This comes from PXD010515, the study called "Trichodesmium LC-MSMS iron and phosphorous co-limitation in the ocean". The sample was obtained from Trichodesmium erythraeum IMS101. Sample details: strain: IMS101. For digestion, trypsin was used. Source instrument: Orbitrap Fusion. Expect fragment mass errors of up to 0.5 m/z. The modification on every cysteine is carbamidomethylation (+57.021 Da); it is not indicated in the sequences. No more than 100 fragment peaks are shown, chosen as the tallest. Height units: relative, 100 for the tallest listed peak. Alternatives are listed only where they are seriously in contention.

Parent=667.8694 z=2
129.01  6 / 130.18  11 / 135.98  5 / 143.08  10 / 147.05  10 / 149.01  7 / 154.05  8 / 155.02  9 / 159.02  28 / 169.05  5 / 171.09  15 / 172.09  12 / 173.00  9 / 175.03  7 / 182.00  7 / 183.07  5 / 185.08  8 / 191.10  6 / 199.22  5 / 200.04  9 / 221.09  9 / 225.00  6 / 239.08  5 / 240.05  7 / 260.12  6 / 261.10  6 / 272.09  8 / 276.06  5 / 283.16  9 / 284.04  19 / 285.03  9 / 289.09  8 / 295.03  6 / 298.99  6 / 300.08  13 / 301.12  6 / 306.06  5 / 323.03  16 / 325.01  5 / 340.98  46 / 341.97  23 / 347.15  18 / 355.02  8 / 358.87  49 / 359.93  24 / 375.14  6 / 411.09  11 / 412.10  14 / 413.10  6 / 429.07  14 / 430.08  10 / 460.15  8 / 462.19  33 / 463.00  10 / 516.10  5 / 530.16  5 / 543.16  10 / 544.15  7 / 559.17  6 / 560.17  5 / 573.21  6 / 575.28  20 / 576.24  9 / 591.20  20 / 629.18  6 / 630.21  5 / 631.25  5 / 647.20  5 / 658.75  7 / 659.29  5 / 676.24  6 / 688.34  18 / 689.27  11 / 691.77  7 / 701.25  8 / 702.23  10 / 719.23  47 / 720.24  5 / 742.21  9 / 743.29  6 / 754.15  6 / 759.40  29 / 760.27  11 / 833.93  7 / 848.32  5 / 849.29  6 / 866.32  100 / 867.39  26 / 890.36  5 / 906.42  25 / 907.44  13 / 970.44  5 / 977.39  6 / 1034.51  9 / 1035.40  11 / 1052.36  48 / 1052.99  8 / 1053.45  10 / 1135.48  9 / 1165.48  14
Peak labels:
y1-H2O: 129.01
y1: 147.05
b2-H2O: 182.00
b2: 200.04
y2: 260.12
b3-H2O: 283.16
b3-NH3: 284.04
b3: 301.12
b4-NH3: 340.98
y3: 347.15
b5-H2O: 411.09
b5-NH3: 412.10
b5: 429.07
y4: 462.19
y4 M+1: 463.00
b6-NH3: 559.17
y5: 575.28
b7-H2O: 629.18
b7: 647.20
parent-H2O++: 658.75
y6: 688.34
y7: 759.40
y8: 906.42
y8 M+1: 907.44
b10-H2O: 970.44
y10: 1034.51
y11: 1135.48
Potential peptides:
#1 QATGAFALIDSLK (99%)
Mods: none
Elemental formula: C60H99N15O19
Mass error: +0.1 ppm
Matched intensity: 30%
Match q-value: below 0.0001
Taxon: Trichodesmium erythraeum
Observed mass: 1333.724 Da